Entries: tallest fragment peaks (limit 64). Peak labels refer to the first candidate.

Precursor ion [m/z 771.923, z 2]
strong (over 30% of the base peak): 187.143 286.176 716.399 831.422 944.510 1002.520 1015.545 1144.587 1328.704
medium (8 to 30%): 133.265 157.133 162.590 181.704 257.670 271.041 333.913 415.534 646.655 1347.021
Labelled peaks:
| m/z | ion |
|---|---|
| 716.399 | y6 |
| 831.422 | y7 +D |
| 944.510 | y8 +L |
| 1015.545 | y9 +A |
| 1144.587 | y10 +E |
| 1328.704 | y12 +AL |
| 286.176 | b3 +TIA |
| 187.143 | a2 |
Top candidate: TIALEALDLDEALR, firm
Modifications: none; Intensity explained: 62%; Bonds covered: 7 of 13; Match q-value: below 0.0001; Protein match: Antitoxin VapB11 (FEAC_17450, A0A0D8FTB3); Residues: 51-64; Species: Ferrimicrobium acidiphilum; Neutral mass: 1541.831 Da; Order not shown by the fragments: T1-I2, L9-R14

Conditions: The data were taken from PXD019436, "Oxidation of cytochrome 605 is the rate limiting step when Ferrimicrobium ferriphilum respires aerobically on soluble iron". Material from Ferrimicrobium acidiphilum DSM 19497 was analysed. Conditions of this sample: strain: DSM 19497; material: cells. Protein digestion was performed with trypsin. Spectra were recorded on Orbitrap Fusion using HCD fragmentation.